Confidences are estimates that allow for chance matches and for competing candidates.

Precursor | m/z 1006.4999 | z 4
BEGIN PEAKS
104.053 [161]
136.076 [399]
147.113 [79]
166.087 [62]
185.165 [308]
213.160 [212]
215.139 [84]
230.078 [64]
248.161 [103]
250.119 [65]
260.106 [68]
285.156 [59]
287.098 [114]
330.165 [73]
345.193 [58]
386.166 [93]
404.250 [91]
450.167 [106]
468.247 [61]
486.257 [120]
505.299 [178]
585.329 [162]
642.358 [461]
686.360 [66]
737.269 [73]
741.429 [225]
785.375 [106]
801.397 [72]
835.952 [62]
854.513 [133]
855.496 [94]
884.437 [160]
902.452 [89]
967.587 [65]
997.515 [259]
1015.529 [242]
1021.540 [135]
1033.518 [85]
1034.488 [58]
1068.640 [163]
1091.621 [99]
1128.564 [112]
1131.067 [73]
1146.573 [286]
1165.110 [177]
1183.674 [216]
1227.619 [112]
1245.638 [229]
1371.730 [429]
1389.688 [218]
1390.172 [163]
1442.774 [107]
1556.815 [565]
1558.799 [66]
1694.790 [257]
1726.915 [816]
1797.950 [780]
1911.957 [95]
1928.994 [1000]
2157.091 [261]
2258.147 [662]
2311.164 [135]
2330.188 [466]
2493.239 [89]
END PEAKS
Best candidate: VLGTDVSETLMVGDNYATDIMAGINAGMDTLLVHTGVTK
How sure: confident, 99%
Mods: none | Formula: C172H284N44O60S3 | Calculated mass: 4021.9687 Da | Mass error: +0.5 ppm | Bonds covered: 28 of 38 | Source protein: 5'-nucleotidase YutF (yutF, O32125) | Residues: 193-231
Peak assignments:
1928.994 y19
1726.915 y17
1797.950 y18
2258.147 y22
1556.815 y15
642.358 y6
1371.730 y13
136.076 imm. Y
185.165 a2
1146.573 b11
2157.091 y21
997.515 b10-H2O
1694.790 b16
1015.529 b10
1245.638 b12
741.429 y7
1389.688 y27 2+
1183.674 y11
213.160 b2
505.299 y5
1165.110 y23 2+
1068.640 y10
585.329 b6
104.053 imm. M
884.437 b9-H2O
1021.540 y20 2+
2311.164 y23-H2O
854.513 y8
486.257 b5
287.098 internal GDN
1227.619 b12-H2O
1128.564 b11-H2O
1442.774 y14
248.161 y2
1911.957 y19-NH3
386.166 internal VGDN
404.250 y4
902.452 b9
215.139 internal TL
147.113 y1
330.165 internal TDI
801.397 b8
260.106 internal MAG
686.360 y13 2+
967.587 y9
230.078 internal DN
468.247 b5-H2O
285.156 internal GIN

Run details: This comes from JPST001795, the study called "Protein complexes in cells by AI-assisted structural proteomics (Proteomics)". The analysed material came from Bacillus subtilis subsp. subtilis str. 168. In-cell crosslinking mass spectrometry (DSSO crosslinker) and co-fractionation mass spectrometry were combined to identify protein–protein interactions in Bacillus subtilis 168. The interactions were then modelled with AlphaFold-Multimer. A whole-cell label-free proteome of untreated cells was used to estimate protein abundance. Recorded for this sample: strain: 168. The proteins were cleaved with trypsin. The data come from Q Exactive.